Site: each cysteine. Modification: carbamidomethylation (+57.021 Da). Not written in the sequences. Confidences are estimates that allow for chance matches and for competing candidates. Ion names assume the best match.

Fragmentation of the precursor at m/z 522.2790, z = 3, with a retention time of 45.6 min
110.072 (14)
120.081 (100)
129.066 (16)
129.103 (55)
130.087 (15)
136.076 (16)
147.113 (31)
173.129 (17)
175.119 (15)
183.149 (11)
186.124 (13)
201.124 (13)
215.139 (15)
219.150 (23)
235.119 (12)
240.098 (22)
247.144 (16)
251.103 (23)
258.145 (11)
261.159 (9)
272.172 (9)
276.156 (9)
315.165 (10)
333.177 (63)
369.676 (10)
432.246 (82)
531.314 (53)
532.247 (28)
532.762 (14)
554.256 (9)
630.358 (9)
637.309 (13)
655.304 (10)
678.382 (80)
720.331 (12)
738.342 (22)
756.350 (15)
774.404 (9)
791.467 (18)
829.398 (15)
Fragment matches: F immonium at 120.081 | y4 at 432.246 | y6 at 678.382 | y3 at 333.177 | y1-H2O at 129.103 | y5 at 531.314 | y1 at 147.113 | internal-FV-CO at 219.150 | b2-H2O at 240.098 | y7 at 791.467 | internal-FV at 247.144 | b7-H2O at 756.350 | internal-TL at 215.139 | y1-NH3 at 130.087 | internal-GK at 186.124 | y2-H2O at 258.145 | y3-H2O at 315.165 | b6-H2O at 655.304 | b5-H2O at 554.256 | internal-LF at 261.159 | y2 at 276.156
Match: EQGKETTLFVVGEK (prob. 0.99)
Mods: none
Formula: C69H113N17O24
Theoretical neutral mass: 1563.8144 Da
Precursor mass error: +0.5 ppm
Share of listed intensity explained: 70%
Bonds covered: 7 of 13
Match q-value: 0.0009
Measured neutral mass: 1563.815 Da
Order not shown by the fragments: E1-T7

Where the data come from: Derived from Ectocarpus siliculosus. The sample: strain: Ec32; material: histones from isolated nuclei; extract: acid-extracted histones, SDS-PAGE gel band, protease digest. Proteolytic enzyme: trypsin. MS/MS on Q Exactive HF-X, fragmentation by HCD.